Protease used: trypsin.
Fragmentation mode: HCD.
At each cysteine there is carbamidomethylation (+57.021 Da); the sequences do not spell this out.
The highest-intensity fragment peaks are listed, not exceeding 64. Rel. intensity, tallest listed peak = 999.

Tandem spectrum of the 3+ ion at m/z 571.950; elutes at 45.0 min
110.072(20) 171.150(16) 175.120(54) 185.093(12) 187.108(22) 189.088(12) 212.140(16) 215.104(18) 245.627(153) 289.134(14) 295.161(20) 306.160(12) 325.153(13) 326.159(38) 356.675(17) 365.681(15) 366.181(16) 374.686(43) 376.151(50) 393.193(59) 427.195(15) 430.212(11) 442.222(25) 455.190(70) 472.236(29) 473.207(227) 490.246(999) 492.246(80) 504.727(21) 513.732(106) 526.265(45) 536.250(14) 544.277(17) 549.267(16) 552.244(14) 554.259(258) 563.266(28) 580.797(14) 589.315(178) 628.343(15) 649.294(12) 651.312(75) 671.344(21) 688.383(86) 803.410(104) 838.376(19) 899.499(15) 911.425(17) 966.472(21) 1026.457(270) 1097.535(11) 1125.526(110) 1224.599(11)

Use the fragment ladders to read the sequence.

The precursor's neutral mass is 1712.828 Da, given m/z 571.950 and charge 3+.

Reading the y ions from the C-terminus, with water plus a proton (19.018) as the start:
y1 175.120: +156.102 = R
y2 306.160: +131.040 = M
y3 393.193: +87.033 = S
y4 490.246: +97.053 = P
y5 589.315: +99.069 = V
y6 688.383: +99.068 = V
y7 803.410: +115.027 = D
y8 966.472: +163.062 = Y
MH+ minus the last y ion: 747.36 = unidentified residues

b series, N-terminal residue first, counted from a proton (1.007):
b2 189.088: +188.081 = possibly G + M, or S + T (order not shown)
b4 455.190: +266.102 = possibly E + H (order not shown)
b5 554.259: +99.069 = V
b6 651.312: +97.053 = P
b8 911.425: +260.113 = possibly L/I + M(+15.99), or P + Y (order not shown)
b9 1026.457: +115.032 = D
b10 1125.526: +99.069 = V
b11 1224.599: +99.073 = V

The complement of y 966.472 lies 97.06 from b 651.312: P

Result: (188.081 Da)(266.102 Da)VPPYDVVPSMR, incomplete where a mass is shown.

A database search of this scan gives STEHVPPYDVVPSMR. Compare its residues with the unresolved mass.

Gap 188.081 -> ST (188.080)
Gap 266.102 -> EH (266.102)
Its calculated mass is 1712.819 Da, and the precursor gives 1712.828.

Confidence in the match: very strong, 99%
Peak annotations: 175.120 [y1]; 306.160 [y2]; 393.193 [y3]; 490.246 [y4]; 245.627 [y4^2+]; 589.315 [y5]; 295.161 [y5^2+]; 688.383 [y6]; 803.410 [y7]; 966.472 [y8]; 580.797 [y10^2+]; 189.088 [b2]; 455.190 [b4]; 554.259 [b5]; 651.312 [b6]; 326.159 [b6^2+]; 374.686 [b7^2+]; 911.425 [b8]; 1026.457 [b9]; 513.732 [b9^2+]; 1125.526 [b10]; 563.266 [b10^2+]; 1224.599 [b11]; 289.134 [y2-NH3]; 472.236 [y4-H2O]; 536.250 [b5-H2O]; 365.681 [b7-H2O^2+]; 504.727 [b9-H2O^2+]; 427.195 [a4]; 526.265 [a5]; 1097.535 [a10]; 185.093 [int(PS)]; 187.108 [int(DV-CO)]; 215.104 [int(DV)]; 366.181 [int(EHV)]; 376.151 [int(PYD)]; 473.207 [int(PPYD)]; 671.344 [int(PPYDVV)]; 110.072 [immonium H]